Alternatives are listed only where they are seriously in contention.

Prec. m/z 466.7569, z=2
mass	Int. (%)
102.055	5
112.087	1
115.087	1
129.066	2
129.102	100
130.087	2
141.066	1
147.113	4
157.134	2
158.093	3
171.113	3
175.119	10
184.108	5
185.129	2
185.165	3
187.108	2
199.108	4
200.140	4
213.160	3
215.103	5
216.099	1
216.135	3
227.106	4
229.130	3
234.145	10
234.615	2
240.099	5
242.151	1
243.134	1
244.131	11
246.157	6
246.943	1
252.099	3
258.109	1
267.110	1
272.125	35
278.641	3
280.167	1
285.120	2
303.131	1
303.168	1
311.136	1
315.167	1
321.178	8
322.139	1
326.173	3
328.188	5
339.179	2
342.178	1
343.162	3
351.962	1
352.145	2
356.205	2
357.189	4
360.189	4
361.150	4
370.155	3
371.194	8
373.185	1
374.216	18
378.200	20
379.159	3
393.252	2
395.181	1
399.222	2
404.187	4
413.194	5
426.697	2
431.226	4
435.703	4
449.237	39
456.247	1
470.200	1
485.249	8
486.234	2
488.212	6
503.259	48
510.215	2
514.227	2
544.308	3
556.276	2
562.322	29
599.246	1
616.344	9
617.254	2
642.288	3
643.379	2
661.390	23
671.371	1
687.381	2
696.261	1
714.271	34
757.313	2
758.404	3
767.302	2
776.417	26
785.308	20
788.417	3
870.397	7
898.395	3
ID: (+57.02)-VDVIAGSSK
How sure: 0.85
Other candidates: something else, probability 0.15
Formula: C39H69N11O15; Theoretical neutral mass: 931.4975 Da; Mass error: +1.9 ppm; Share of listed intensity explained: 54%; Backbone bonds with an ion: 8 of 8; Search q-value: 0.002; Protein: Bromodomain-containing protein 4 (BRD4, O60885); Protein positions: 686-694; Organism: Homo sapiens; Neutral mass: 931.499 Da
Peak annotations: 129.066 -> int. AG, 129.102 -> a1, 130.087 -> y1-NH3, 147.113 -> y1, 157.134 -> int. IA-CO, 185.129 -> int. IA, 185.165 -> int. VI-CO, 187.108 -> int. DV-CO, 213.160 -> int. VI, 215.103 -> int. DV, 216.099 -> int. AGS, 216.135 -> y2-H2O, 234.145 -> y2, 242.151 -> int. IAG, 244.131 -> a2, 272.125 -> b2, 303.131 -> int. AGSS, 303.168 -> y3-H2O, 321.178 -> y3, 328.188 -> int. DVI, 360.189 -> y4-H2O, 371.194 -> b3, 378.200 -> y4, 431.226 -> y5-H2O, 449.237 -> y5, 544.308 -> y6-H2O, 562.322 -> y6, 643.379 -> y7-H2O, 661.390 -> y7, 758.404 -> y8-H2O, 776.417 -> y8

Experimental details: In terms of species, the sample is from Homo sapiens. The study asks how PRMT2/4-mediated arginine methylation regulates BRD4 in transcription and DNA repair. Myc-BRD4 expressed in HEK293T cells was immunoprecipitated, gel-separated and digested to map arginine methylation sites by LC-MS/MS. Sample details: strain: HEK293T; material: Myc-BRD4 immunoprecipitate gel band; genotype: overexpression of Myc-BRD4. Digestion protease: trypsin. The spectra come from Orbitrap Fusion Lumos, and fragmentation was by HCD.